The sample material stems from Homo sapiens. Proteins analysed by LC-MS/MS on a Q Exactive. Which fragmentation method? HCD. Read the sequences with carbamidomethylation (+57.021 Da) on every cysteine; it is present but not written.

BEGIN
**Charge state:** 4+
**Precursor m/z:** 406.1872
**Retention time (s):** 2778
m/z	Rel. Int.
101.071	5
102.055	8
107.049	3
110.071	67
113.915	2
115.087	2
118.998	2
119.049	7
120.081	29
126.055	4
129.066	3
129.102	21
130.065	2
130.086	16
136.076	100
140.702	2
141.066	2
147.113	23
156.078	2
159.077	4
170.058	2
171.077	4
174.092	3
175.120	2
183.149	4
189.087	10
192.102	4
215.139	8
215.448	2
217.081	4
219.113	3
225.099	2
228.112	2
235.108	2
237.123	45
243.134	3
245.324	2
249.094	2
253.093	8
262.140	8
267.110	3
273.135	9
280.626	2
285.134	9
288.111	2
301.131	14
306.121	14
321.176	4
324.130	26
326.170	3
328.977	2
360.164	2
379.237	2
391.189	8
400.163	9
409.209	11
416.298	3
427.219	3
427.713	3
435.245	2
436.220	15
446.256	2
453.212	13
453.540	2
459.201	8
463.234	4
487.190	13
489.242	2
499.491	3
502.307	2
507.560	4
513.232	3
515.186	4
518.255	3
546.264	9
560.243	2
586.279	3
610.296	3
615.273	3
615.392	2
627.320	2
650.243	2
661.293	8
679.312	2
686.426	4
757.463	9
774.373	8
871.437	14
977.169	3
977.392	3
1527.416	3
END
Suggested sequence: TYGEHYPLDHFDK
Match confidence: 99%
Also possible: -
Chemical formula: C75H100N18O23; Theoretical neutral mass: 1620.7209 Da; Error: -0.7 ppm; Explained intensity: 75%; Bonds covered: 10 of 12; Source protein: 2-oxoisovalerate dehydrogenase subunit alpha, mitochondrial (BCKDHA, P12694); Taxon: Homo sapiens; Neutral mass: 1620.720 Da; Stretches of unproven order: G3-E4, H5-Y6
Peak identities: imm E (102.055) | imm H (110.071) | imm F (120.081) | y1-H2O (129.102) | y1-NH3 (130.086) | imm Y (136.076) | y1 (147.113) | int. DH-CO (225.099) | a2 (237.123) | int. DH (253.093) | y2 (262.140) | int. EH (267.110) | int. HY-CO (273.135) | int. HF (285.134) | int. HY (301.131) | int. GEH-H2O (306.121) | int. GEH (324.130) | int. PLD (326.170) | y9^3 (391.189) | int. DHF (400.163) | y3 (409.209) | y7-H2O^2 (427.219) | y7^2 (436.220) | y11^3 (453.212) | int. YGEH (487.190) | y12^3 (507.560) | int. DHFD (515.186) | y4 (546.264) | y9^2 (586.279) | int. PLDHF (610.296) | y5 (661.293) | y11^2 (679.312) | y6 (774.373) | y7 (871.437)